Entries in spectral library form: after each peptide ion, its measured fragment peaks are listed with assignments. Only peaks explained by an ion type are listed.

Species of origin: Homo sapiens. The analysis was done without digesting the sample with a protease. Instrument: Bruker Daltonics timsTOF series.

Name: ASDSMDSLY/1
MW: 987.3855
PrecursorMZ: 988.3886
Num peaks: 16
334.103 12 internal-DSM
343.125 10 b4-H2O
361.132 13 b4
421.130 6 internal-SDSM
449.132 15 internal-DSMD
474.163 37 b5-H2O
492.174 28 b5
579.200 8 a6
607.196 54 b6
628.260 11 y5
666.237 12 a7
676.225 93 b7-H2O
694.230 100 b7
779.323 27 a8
789.303 80 b8-H2O
807.313 53 b8
Reliability: 99%

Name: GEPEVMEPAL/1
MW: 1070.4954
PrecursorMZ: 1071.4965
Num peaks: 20
300.189 19 y3
326.164 12 internal-PEV
358.140 4 internal-MEP
411.221 9 y4-H2O
429.219 9 y4
457.205 9 internal-PEVM
484.234 17 a5
494.221 4 b5-H2O
512.228 21 b5
560.260 7 y5
586.251 33 internal-PEVME
744.325 6 a7
754.317 18 b7-H2O
772.315 100 b7
867.421 4 y8-H2O
869.364 3 b8
885.438 27 y8
940.407 8 b9
1014.475 4 y9
1053.468 5 prec-H2O
Reliability: 99%

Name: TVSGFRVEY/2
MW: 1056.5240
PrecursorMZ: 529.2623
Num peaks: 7
566.286 2 y4
648.339 2 b6
713.355 4 y5
770.375 17 y6
839.388 2 y7-H2O
857.411 100 y7
956.474 2 y8
Reliability: 99%